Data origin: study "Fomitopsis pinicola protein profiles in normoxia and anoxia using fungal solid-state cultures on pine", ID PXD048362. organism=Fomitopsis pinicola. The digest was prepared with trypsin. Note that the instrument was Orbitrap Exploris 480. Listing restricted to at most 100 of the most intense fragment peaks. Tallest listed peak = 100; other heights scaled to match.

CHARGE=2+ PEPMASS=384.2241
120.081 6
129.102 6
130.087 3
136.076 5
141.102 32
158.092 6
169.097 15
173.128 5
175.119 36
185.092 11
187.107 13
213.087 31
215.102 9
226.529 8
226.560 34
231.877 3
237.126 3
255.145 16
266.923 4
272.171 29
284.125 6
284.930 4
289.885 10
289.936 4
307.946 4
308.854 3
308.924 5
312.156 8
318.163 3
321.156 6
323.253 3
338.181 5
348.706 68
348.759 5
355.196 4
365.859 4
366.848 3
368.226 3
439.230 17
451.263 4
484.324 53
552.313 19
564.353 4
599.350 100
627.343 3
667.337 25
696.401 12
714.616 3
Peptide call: APDVIPR (high, 98%)
Monoisotopic mass: 766.4337 Da
Mass error: -0.1 ppm
Bonds covered: 5 of 6
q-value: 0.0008
Residues whose order the peaks leave open: V4-I5
Annotated peaks: a2 at 141.102; y1-NH3 at 158.092; b2 at 169.097; y1 at 175.119; internal-PD-CO at 185.092; internal-DV-CO at 187.107; internal-PD at 213.087; internal-DV at 215.102; y2-NH3 at 255.145; y2 at 272.171; b3 at 284.125; internal-PDV at 312.156; y6^2 at 348.706; y3-NH3 at 368.226; y4 at 484.324; y5 at 599.350; y6 at 696.401